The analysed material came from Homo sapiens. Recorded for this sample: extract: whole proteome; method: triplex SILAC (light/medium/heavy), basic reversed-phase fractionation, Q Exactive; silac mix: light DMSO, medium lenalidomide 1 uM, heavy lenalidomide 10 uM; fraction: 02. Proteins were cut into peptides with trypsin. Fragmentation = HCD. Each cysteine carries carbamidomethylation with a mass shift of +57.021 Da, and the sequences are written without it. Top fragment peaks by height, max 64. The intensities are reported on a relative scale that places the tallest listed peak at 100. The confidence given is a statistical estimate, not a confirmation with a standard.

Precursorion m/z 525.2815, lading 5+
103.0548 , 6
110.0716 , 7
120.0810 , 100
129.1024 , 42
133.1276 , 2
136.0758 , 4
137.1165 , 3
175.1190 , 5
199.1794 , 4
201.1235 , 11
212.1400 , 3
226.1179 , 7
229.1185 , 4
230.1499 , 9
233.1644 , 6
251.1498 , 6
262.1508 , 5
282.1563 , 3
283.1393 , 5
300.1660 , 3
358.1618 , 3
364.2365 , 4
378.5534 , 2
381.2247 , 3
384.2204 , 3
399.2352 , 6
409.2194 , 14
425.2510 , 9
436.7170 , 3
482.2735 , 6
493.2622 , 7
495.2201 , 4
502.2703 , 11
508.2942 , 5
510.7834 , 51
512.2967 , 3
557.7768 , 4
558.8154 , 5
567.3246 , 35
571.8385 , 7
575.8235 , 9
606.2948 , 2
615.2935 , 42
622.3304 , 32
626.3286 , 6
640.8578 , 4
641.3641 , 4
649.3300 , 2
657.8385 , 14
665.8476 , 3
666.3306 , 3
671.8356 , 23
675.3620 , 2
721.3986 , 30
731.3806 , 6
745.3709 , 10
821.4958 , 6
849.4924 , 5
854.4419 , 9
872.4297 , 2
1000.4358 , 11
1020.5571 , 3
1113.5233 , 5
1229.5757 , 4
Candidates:
1) TKYDNLHLEDLFIGNKVNVFSR: almost certain, 99%
Mods: none; Formula: C119H184N32O35; Bonds covered: 15 of 21; Order not shown by the fragments: T1-K2, Y3-H7, N18-V19
Peak labels: 110.0716 immonium H | 120.0810 immonium F | 136.0758 immonium Y | 175.1190 y1 | 201.1235 internal DL-CO | 212.1400 b2-H2O | 229.1185 internal DL | 230.1499 b2 | 251.1498 internal LH | 262.1508 y2 | 300.1660 internal GNK | 358.1618 internal LED | 364.2365 internal LHL | 378.5534 y10³⁺ | 399.2352 internal GNKV | 409.2194 y3 | 425.2510 y7²⁺ | 436.7170 b7²⁺ | 482.2735 y8²⁺ | 493.2622 b8²⁺ | 495.2201 internal HLED | 502.2703 y9-NH3²⁺ | 510.7834 y9²⁺ | 557.7768 b9²⁺ | 558.8154 y10-NH3²⁺ | 567.3246 y10²⁺ | 615.2935 b10²⁺ | 622.3304 y5 | 640.8578 y11²⁺ | 641.3641 y11²⁺ iso1 | 671.8356 b11²⁺ | 721.3986 y6 | 745.3709 b12²⁺ | 849.4924 y7 | 872.4297 b7 | 1020.5571 y9 | 1229.5757 b10